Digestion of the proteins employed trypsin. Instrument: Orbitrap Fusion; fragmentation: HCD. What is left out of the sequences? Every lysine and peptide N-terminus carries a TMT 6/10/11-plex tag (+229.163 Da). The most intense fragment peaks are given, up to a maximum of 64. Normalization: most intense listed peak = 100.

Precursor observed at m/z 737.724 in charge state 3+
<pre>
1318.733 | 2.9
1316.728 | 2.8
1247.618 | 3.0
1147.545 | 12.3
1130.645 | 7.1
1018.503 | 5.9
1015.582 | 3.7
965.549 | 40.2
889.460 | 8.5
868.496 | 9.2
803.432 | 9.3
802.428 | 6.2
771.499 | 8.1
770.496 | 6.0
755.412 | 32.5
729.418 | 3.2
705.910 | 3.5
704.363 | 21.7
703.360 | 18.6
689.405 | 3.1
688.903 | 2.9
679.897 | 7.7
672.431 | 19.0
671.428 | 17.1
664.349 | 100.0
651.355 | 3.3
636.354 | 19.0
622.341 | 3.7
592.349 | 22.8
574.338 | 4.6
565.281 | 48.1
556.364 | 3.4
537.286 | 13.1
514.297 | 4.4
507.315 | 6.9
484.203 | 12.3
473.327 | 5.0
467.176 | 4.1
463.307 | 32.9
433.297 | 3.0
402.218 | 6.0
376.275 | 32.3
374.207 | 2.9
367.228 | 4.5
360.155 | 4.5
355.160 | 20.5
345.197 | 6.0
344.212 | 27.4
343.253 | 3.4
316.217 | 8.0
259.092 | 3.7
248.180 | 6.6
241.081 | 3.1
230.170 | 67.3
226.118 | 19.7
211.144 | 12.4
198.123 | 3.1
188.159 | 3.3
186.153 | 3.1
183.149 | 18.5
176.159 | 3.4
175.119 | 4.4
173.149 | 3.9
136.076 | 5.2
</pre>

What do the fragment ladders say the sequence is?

Converting the precursor at m/z 737.724 (3+) to neutral mass gives 2210.150 Da.

The y ions, taken from the C-terminus, build up from water plus a proton (19.018):
y1 376.275: +357.257 = K(+229.16)
y2 463.307: +87.032 = S
y3 592.349: +129.042 = E
y4 755.412: +163.063 = Y
y5 868.496: +113.084 = L/I
y6 965.549: +97.053 = P
Delta (MH+ - last y): 1245.61 = unidentified residues

b ladder, starting at 1.007 for a proton, read from the N-terminus:
b1 345.197: +344.190 = D with the terminal +229.16
b2 402.218: +57.021 = G
b3 565.281: +163.063 = Y
b4 664.349: +99.068 = V
b6 889.460: +225.111 = a gap that may be P + Q (this step gives no order)
b7 1018.503: +129.043 = E
b8 1147.545: +129.042 = E

Between the cleavages of b 1147.545 and y 965.549, by the precursor mass: 99.07 = V

These singly charged ions give only part of the sequence: DGYV<225.111>EEVPLYESK. Each L may be isoleucine.

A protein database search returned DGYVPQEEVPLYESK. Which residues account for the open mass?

- PQ: calculated 225.111, observed 225.111
Calculated mass 2210.151 Da; observed 2210.150 Da.

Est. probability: 0.99
Peak annotations:
376.275 y1
463.307 y2
592.349 y3
755.412 y4
868.496 y5
965.549 y6
345.197 b1
402.218 b2
565.281 b3
664.349 b4
889.460 b6
1018.503 b7
1147.545 b8
574.338 y3-H2O
537.286 a3
636.354 a4
183.149 internal-PL-CO
198.123 internal-PQ-CO
211.144 internal-PL
226.118 internal-PQ
241.081 internal-EE-H2O
259.092 internal-EE
355.160 internal-PQE
374.207 internal-PLY
484.203 internal-PQEE
136.076 imm(Y)
230.170 cleaved tag